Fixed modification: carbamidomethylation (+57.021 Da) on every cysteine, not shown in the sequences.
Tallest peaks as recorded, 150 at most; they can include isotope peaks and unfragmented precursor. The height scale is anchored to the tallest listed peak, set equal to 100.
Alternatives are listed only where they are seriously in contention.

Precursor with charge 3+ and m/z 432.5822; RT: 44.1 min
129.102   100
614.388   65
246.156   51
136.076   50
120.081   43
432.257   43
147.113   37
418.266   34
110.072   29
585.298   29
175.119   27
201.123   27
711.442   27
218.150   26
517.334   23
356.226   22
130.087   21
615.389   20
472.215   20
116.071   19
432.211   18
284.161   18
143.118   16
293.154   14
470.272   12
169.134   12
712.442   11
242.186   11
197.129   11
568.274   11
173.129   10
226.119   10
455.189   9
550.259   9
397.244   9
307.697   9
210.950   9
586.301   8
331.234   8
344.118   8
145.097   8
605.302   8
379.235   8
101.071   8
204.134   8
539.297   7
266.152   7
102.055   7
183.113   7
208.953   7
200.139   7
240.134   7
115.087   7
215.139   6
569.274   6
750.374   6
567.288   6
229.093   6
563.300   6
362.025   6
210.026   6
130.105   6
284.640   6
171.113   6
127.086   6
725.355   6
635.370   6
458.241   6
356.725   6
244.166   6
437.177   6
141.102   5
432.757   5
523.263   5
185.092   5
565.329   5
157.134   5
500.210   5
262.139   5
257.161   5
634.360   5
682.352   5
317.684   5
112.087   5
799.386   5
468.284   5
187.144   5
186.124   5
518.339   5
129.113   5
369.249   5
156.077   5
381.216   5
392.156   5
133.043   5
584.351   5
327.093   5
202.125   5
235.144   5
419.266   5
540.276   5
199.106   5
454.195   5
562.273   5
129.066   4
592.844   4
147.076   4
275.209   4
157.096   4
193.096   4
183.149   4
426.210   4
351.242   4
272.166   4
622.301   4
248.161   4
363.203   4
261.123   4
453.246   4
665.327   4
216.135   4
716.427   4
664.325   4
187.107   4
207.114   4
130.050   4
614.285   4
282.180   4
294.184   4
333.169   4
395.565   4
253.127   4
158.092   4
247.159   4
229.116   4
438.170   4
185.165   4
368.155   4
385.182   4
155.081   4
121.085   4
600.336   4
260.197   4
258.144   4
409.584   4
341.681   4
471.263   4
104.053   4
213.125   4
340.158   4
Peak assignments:
m/z 147.113: y1+
m/z 218.150: y2+
m/z 331.234: y3+
m/z 418.266: y4+
m/z 517.334: y5+
m/z 614.388: y6+
m/z 307.697: y6++
m/z 711.442: y7+
m/z 242.186: b2+
m/z 356.226: b3+
m/z 470.272: b4+
m/z 585.298: b5+
m/z 293.154: b5++
m/z 682.352: b6+
m/z 341.681: b6++
m/z 129.102: y1-H2O+
m/z 130.087: y1-NH3+
m/z 200.139: y2-H2O+
m/z 201.123: y2-NH3+
m/z 453.246: b4-NH3+
m/z 567.288: b5-H2O+
m/z 568.274: b5-NH3+
m/z 284.640: b5-NH3++
m/z 665.327: b6-NH3+
m/z 333.169: b6-NH3++
m/z 266.152: internal PVS-H2O
m/z 284.161: internal PVS
m/z 294.184: internal PPV
m/z 344.118: internal NND
m/z 381.216: internal PPVS
m/z 397.244: internal PVSL
m/z 468.284: internal PVSLA
m/z 472.215: internal KNND
m/z 202.125: y2-NH3+ isotope
m/z 419.266: y4+ isotope
m/z 518.339: y5+ isotope
m/z 569.274: b5-NH3+ isotope
m/z 586.301: b5+ isotope
m/z 615.389: y6+ isotope
m/z 712.442: y7+ isotope
Interpretation: LKNNDPPVSLAK, confident, 99%
Chemical formula: C57H98N16O18
Theoretical neutral mass: 1294.7245 Da
Precursor error: +0.2 ppm
Specificity: one end was not made by the enzyme

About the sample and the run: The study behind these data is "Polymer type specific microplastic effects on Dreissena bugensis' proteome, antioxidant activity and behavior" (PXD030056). Species of origin: Dreissena rostriformis bugensis. Conditions of this sample: material: digestive gland. Proteins were cut into peptides with trypsin. The peptides were measured on Q Exactive HF-X.